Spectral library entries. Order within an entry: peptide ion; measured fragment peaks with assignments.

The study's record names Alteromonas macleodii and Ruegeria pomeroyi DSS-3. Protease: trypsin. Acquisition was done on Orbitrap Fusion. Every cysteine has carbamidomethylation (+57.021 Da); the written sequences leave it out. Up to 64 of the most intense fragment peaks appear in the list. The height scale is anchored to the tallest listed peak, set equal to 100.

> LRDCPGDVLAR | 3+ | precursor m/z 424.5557
155.0814[4] [internal PG]
157.1335[4] [internal LA-28]
158.0924[14] [y(1)-17]
169.1335[24]
175.1189[64] [y(1)]
185.1284[6] [internal LA]
185.1649[9] [internal VL-28]
187.1077[15] [internal DV-28]
201.6265[4]
213.1597[6] [internal VL]
215.1026[7] [internal DV]
217.0825[6]
217.1368[11]
223.1554[16]
227.6240[4]
229.1297[21] [y(2)-17]
246.1561[46] [y(2)]
251.1500[6]
253.1662[18] [b(2)-17]
259.1307[14]
261.0900[7]
270.1083[26] [internal PGD]
270.1920[9] [b(2)]
272.1240[5] [internal GDV]
273.1280[5] [b(4)^2+]
276.1509[9]
310.1763[13]
313.2345[6]
324.2031[4]
336.1678[8]
342.2137[10] [y(3)-17]
350.1654[7] [b(6)^2+]
359.2397[100] [y(3)]
364.2081[5] [y(7)^2+]
368.1925[4] [b(3)-17]
375.2350[4]
385.2189[34] [b(3)]
402.2461[8]
404.1704[6]
407.6794[6] [b(7)^2+]
454.2407[24]
458.3084[68] [y(4)]
460.2160[7]
473.2396[6]
484.3253[16]
500.2271[4]
517.2548[36] [a(4)]
528.2245[6] [b(4)-17]
545.2499[85] [b(4)]
557.2500[16]
573.3356[57] [y(5)]
584.2650[4]
599.3526[20]
602.2786[11]
603.3637[5]
612.3455[6] [y(6)-18]
630.3570[34] [y(6)]
671.3284[6] [a(6)]
699.3232[14] [b(6)]
712.4341[10]
727.4097[7] [y(7)]
733.3188[9]
742.3651[7]
814.3503[62] [b(7)]
Conf.: confident